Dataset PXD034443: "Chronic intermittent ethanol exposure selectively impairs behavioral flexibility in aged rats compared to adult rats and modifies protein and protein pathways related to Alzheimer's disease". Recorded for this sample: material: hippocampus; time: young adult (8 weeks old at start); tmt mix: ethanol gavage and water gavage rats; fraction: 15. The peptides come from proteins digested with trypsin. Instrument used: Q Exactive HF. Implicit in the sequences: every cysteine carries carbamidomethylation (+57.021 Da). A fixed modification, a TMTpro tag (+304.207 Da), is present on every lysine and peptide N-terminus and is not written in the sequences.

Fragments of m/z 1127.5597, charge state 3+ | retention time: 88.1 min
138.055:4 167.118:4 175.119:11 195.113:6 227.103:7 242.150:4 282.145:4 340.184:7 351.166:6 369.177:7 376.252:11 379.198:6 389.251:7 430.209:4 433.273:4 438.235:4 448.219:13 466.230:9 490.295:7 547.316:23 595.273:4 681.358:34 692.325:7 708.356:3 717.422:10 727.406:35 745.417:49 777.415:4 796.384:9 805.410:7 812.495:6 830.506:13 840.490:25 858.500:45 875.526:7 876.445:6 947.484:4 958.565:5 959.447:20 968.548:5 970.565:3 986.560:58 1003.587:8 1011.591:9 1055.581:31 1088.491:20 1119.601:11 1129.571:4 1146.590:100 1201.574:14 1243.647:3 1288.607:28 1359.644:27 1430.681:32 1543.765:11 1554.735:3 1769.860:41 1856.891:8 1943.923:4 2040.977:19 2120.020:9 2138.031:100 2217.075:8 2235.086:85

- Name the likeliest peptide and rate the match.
  AGGGPTLQCPPPSSPEIAASLEYDYETIR (confidence 99%)

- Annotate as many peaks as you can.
  y1 (175.119) | y3 (389.251) | y5 (681.358) | y6 (796.384) | y7 (959.447) | y8 (1088.491) | y9 (1201.574) | y10 (1288.607) | y11 (1359.644) | y12 (1430.681) | y13 (1543.765) | y15 (1769.860) | y16 (1856.891) | y17 (1943.923) | y18 (2040.977) | y19 (2138.031) | y20 (2235.086) | b1 (376.252) | b2 (433.273) | b3 (490.295) | b4 (547.316) | b6 (745.417) | b7 (858.500) | b8 (986.560) | b9 (1146.590) | b10 (1243.647) | y19-H2O (2120.020) | y20-H2O (2217.075) | b6-H2O (727.406) | b7-H2O (840.490) | b8-H2O (968.548) | b9-NH3 (1129.571) | a6 (717.422) | a7 (830.506) | a8 (958.565) | int. PP-CO (167.118) | int. PP (195.113) | int. PE (227.103) | int. LQ (242.150) | int. PPS (282.145) | int. PPSS (369.177) | int. PPPS (379.198) | int. PPPSS (466.230) | int. PPSSPE (595.273)

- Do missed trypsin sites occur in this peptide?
  No site was missed.

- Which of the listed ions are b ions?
  b1, b2, b3, b4, b6, b7, b8, b9 and b10.